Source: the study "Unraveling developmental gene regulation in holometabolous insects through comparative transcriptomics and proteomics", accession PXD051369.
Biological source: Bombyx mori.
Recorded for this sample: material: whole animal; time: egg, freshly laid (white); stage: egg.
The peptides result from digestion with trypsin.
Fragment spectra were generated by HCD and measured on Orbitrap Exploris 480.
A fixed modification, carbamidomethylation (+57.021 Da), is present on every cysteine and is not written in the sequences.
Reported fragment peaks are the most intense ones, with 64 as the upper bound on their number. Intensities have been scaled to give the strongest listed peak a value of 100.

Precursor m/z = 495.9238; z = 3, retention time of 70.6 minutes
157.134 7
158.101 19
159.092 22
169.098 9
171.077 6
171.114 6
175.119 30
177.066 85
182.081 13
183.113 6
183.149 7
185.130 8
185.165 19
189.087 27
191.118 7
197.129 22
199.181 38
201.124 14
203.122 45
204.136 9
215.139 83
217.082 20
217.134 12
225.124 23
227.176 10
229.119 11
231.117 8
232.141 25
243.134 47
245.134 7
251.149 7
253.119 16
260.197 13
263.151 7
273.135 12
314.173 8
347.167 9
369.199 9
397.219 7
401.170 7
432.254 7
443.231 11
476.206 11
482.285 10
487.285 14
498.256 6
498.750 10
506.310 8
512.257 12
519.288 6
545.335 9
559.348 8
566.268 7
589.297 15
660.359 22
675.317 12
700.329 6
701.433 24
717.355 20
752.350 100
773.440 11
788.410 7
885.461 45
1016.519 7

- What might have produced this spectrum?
    MVEIQPLYHAER | almost certain, 99%

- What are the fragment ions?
  y(1)+	175.119
a(2)+	203.122
b(2)+	231.117
y(7)++	443.231
y(8)-H2O++	498.256
y(8)-NH3++	498.750
y(4)+	512.257
y(5)+	675.317
y(6)+	788.410
y(7)+	885.461